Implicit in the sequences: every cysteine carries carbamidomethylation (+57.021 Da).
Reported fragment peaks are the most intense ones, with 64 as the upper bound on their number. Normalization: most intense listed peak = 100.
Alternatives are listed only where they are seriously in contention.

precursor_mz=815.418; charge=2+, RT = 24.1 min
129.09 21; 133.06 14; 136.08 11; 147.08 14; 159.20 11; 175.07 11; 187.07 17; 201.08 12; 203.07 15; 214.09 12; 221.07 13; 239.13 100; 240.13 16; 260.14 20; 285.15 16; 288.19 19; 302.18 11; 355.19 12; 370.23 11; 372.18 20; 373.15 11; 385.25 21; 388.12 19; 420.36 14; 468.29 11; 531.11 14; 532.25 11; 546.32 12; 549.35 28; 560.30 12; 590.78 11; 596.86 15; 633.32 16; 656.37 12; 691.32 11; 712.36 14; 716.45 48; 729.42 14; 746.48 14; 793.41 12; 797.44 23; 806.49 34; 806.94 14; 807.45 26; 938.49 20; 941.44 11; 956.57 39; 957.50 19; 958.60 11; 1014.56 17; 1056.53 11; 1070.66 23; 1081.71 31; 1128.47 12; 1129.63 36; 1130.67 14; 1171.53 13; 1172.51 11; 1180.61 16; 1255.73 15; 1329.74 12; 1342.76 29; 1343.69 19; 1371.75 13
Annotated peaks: 147.08 -> y1 +K, 372.18 -> y3 +PQ, 546.32 -> y5 +SS, 633.32 -> y6 +S, 746.48 -> y7 +L, 956.57 -> y9 +PL, 1070.66 -> y10 +N, 1255.73 -> y12 +GQ, 1342.76 -> y13 +S, 288.19 -> b2 +TW, 560.30 -> b5 +SGQ, 1171.53 -> b11, 355.19 -> y3-NH3, 729.42 -> y7-NH3, 656.37 -> b6-H2O, 260.14 -> a2, 806.49 -> prec-H2O(2+), 159.20 -> imm(W), 957.50 -> y9 isotope, 1172.51 -> b11 isotope, 1343.69 -> y13 isotope
Plausible peptides:
1) TWSGQNPLLSSSPQK (0.99)
Chemical formula: C71H112N20O24; Share of listed intensity explained: 32%; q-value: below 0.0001; Protein match: Uncharacterized protein (Nmar_0731, A9A4D8); Protein's organism: Nitrosopumilus maritimus; Neutral mass: 1628.821 Da; Stretches of unproven order: T1-W2, G4-Q5, P7-L8, P13-Q14

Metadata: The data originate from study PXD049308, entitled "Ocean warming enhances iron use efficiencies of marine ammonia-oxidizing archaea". In terms of species, the sample is from Nitrosopumilus maritimus SCM1. Sample conditions: strain: SCM1; material: whole cells; medium: trace metal clean medium with 1 mM ammonia. The proteins had been digested by trypsin. Measurements were performed with Orbitrap Fusion as the instrument. Expect fragment mass errors of up to 0.5 m/z.